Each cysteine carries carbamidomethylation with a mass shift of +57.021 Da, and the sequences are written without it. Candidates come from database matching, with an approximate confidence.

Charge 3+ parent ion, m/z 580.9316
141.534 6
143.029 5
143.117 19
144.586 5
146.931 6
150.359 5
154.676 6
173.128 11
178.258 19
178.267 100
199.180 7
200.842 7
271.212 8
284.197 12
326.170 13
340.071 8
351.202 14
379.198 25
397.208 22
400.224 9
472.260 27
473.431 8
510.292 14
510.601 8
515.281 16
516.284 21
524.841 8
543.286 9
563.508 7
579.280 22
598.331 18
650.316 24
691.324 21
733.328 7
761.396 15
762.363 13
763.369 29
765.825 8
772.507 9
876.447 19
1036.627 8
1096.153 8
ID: LPCTFNSCYTVNHK
Confidence in the match: very likely, 90%
Modifications: only the fixed ones
Monoisotopic mass: 1739.7760 Da
Precursor error: -1.7 ppm
Explained intensity: 8%
Bonds covered: 4 of 13
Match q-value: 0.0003
Protein: Sodium channel regulatory subunit beta-2 (SCN2B, A0A8I5NRM5)
Residues the ladder does not order: L1-P2, C3-N6, S7-C8, T10-K14
Explained peaks: 598.331: y5; 733.328: b6; 761.396: y6; 765.825: y12++

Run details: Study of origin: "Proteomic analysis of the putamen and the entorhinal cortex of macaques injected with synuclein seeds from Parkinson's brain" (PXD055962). Conditions of this sample: organism: Papio (baboon). Digestion of the proteins employed trypsin. Acquired on Orbitrap Fusion Lumos with HCD.